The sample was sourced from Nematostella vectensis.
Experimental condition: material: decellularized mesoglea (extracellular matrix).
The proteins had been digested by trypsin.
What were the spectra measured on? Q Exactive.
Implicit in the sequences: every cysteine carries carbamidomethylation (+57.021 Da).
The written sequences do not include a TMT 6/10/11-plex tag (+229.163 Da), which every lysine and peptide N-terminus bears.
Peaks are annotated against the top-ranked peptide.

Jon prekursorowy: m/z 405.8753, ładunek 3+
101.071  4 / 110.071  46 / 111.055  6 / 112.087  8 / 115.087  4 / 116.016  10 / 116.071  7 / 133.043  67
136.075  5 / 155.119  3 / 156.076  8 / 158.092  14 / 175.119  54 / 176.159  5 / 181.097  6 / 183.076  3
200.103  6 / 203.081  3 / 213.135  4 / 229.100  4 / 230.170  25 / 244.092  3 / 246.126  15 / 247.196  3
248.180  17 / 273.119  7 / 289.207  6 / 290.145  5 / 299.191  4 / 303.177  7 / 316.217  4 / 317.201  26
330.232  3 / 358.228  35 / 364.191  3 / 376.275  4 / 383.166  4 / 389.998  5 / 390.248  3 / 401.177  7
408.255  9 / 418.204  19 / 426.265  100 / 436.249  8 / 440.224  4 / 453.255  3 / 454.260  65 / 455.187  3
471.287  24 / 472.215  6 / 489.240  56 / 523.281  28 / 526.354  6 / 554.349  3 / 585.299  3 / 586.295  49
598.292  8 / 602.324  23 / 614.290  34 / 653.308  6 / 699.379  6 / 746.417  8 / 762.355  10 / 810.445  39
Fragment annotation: 101.071 imm(Q), 110.071 imm(H), 112.087 imm(R-NH3), 133.043 imm(C(cam)), 158.092 y1-NH3, 175.119 y1, 200.103 internal-AQ, 230.170 whole tag, 244.092 internal-QD, 273.119 y2-NH3, 289.207 a1, 290.145 y2, 317.201 b1, 364.191 b4^2, 401.177 y3-NH3, 418.204 y3, 426.265 a2, 436.249 b2-H2O, 454.260 b2, 472.215 y4-NH3, 489.240 y4, 585.299 y5-NH3, 586.295 a3, 602.324 y5, 614.290 b3, 762.355 y6
Call: SHCLAQDR
Match confidence: confident, 99%
Other candidates: n/a
Elemental formula: C46[13C]4H83N16[15N]O16S; Monoisotopic mass: 1214.6029 Da; Precursor mass error: +1.0 ppm; Explained intensity: 67%; Cleavages seen: 7 of 7; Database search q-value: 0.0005; Residues the ladder does not order: none